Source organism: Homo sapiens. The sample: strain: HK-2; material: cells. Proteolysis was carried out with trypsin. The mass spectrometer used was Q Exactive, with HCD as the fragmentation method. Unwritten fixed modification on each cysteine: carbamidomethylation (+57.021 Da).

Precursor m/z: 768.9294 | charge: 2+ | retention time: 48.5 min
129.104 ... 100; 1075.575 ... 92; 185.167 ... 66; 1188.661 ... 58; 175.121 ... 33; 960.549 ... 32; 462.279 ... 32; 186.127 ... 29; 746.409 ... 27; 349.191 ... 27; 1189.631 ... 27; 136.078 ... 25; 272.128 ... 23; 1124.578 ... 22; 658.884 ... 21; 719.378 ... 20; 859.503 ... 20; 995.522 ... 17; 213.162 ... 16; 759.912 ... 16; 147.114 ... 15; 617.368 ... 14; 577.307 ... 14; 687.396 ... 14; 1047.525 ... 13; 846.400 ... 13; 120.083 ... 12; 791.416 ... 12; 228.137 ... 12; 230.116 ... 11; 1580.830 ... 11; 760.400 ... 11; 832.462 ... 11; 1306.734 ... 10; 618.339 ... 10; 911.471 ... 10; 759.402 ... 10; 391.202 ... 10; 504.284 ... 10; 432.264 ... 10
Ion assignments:
| m/z | ion |
|---|---|
| 1075.575 | y9 |
| 1188.661 | y10 |
| 175.121 | y1 |
| 960.549 | y8 |
| 462.279 | b4 |
| 186.127 | internal GK |
| 746.409 | y6 |
| 349.191 | b3 |
| 136.078 | Imm-Y |
| 658.884 | y11 2+ |
| 859.503 | y7 |
| 617.368 | y5 |
| 577.307 | b5 |
| 687.396 | y12 2+ |
| 391.202 | y3 |
| 504.284 | y4 |
ID: YGKIDTIEIITDR
ID confidence: confident, 99%
PTMs: none
Matched intensity: 49%
Backbone bonds with an ion: 11 of 12
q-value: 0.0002
Source protein: Heterogeneous nuclear ribonucleoproteins A2/B1 (HNRNPA2B1, P22626)
Position in protein: 135-147
Species: Homo sapiens
Observed mass: 1535.844 Da
Specificity: one end was not made by the enzyme
Residues whose order the peaks leave open: T11-D12